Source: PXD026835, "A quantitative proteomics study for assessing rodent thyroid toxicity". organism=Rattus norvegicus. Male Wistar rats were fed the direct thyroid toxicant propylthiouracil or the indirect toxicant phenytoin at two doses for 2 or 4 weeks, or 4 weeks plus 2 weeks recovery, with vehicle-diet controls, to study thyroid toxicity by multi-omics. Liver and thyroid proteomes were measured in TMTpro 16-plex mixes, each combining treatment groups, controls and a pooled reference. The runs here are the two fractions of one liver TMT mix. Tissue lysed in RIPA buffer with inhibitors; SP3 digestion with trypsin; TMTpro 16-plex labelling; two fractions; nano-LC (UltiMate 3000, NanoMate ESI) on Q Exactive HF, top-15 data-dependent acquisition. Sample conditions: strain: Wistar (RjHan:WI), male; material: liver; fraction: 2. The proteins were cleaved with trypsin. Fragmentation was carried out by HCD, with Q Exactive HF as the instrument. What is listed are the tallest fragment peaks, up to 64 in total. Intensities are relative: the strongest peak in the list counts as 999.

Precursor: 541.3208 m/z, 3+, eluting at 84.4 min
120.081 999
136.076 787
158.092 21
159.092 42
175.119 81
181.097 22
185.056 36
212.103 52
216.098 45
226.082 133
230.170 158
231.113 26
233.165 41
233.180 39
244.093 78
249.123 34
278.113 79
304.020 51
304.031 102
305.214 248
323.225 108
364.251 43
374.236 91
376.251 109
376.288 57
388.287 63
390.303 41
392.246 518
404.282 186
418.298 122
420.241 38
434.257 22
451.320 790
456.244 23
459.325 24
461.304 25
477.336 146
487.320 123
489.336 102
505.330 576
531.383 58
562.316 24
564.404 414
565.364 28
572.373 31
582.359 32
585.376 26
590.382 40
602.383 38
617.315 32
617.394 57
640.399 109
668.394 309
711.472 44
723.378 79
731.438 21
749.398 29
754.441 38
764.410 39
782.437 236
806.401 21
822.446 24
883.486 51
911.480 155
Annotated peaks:
* 451.320 = y1 +K[+304.2071]
* 564.404 = y2 +L
* 711.472 = y3 +F
* 392.246 = b1 +[+304.2071]-S
* 505.330 = b2 +I
* 668.394 = b3 +Y
* 782.437 = b4 +N
* 911.480 = b5 +E
* 487.320 = b2-H2O
* 364.251 = a1
* 477.336 = a2
* 640.399 = a3
* 754.441 = a4
* 883.486 = a5
* 216.098 = int. NE-CO
* 226.082 = int. NE-H2O
* 244.093 = int. NE
* 278.113 = int. YN
* 120.081 = F immonium
* 136.076 = Y immonium
* 305.214 = tag ion
Call: [+304.2071]-SIYNEFLK[+304.2071]
Match confidence: near certain
Formula: C64[13C]14H122N12[15N]4O20
Calculated mass: 1620.9372 Da
Mass error: +2.1 ppm
Cleavages seen: 7 of 7
Observed mass: 1620.941 Da
Order not fixed by the main ion series: none